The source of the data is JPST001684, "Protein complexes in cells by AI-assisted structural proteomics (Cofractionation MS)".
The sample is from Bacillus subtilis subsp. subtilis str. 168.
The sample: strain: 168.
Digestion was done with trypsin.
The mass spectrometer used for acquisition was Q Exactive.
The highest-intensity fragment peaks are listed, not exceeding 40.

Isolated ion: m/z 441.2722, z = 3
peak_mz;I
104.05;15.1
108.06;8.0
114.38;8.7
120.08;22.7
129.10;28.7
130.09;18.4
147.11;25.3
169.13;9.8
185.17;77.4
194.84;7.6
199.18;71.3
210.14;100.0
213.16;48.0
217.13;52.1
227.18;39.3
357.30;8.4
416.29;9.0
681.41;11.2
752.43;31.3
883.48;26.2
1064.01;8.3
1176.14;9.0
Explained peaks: y1+ 147.11 | y4+ 416.29 | y7+ 681.41 | y8+ 752.43 | y9+ 883.48 | b2+ 213.16 | y1-H2O+ 129.10 | y1-NH3+ 130.09 | a2+ 185.17 | int. LL-CO 199.18 | int. LL 227.18 | Imm-M 104.05
Plausible peptides:
1. VLLIMAGAHGVLK | 99%
Calculated monoisotopic mass: 1320.7952 Da | Explained intensity: 63% | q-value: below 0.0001 | Protein match: Processive diacylglycerol beta-glucosyltransferase (ugtP, P54166) | Position in protein: 204-216 | Protein's organism: Bacillus subtilis | Observed mass: 1320.795 Da